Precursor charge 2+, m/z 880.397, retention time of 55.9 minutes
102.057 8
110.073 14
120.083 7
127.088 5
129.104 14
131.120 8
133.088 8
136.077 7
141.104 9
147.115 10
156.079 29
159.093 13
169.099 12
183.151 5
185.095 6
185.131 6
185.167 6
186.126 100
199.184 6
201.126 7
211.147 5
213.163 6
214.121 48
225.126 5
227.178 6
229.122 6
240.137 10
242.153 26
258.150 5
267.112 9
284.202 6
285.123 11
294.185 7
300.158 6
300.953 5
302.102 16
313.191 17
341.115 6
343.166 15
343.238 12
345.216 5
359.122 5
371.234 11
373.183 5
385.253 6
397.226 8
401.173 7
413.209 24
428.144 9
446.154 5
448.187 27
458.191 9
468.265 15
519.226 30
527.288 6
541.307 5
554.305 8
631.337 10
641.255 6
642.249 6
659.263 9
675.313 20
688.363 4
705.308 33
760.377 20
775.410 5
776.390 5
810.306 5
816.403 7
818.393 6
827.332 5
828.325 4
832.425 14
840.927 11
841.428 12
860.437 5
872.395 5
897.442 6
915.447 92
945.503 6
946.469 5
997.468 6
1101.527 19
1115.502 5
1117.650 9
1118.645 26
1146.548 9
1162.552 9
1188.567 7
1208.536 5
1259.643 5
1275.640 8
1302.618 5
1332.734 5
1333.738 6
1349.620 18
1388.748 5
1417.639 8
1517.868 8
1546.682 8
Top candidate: NVEDNSWPIWAYEH
P(correct): 99%
Close rivals: none
PTMs: none
Share of listed intensity explained: 52%
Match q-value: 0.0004
Measured neutral mass: 1758.779 Da
Interpreted peaks:
102.057	Imm-E
110.073	Imm-H
136.077	Imm-Y
156.079	y1
159.093	Imm-W
183.151	int PI-CO
186.126	a2
201.126	int VE-CO
211.147	int PI
214.121	b2
229.122	int VE
267.112	y2-H2O
285.123	y2
341.115	int EDN-H2O
343.166	b3
359.122	int EDN
397.226	int WPI
446.154	int EDNS
448.187	y3
458.191	b4
468.265	int PIWA
519.226	y4
641.255	b6-H2O
642.249	b6-NH3
659.263	b6
705.308	y5
760.377	int PIWAYE
818.393	y6
828.325	b7-NH3
897.442	y7-H2O
915.447	y7
1101.527	y8
1188.567	y9
1302.618	y10
1417.639	y11
1546.682	y12

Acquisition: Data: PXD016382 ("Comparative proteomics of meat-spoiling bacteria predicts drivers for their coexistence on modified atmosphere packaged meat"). The sample: material: bacterial cells; medium: meat simulation medium; time: exponential growth phase. Protein cleavage by trypsin. Acquisition: HCD on Q Exactive HF-X.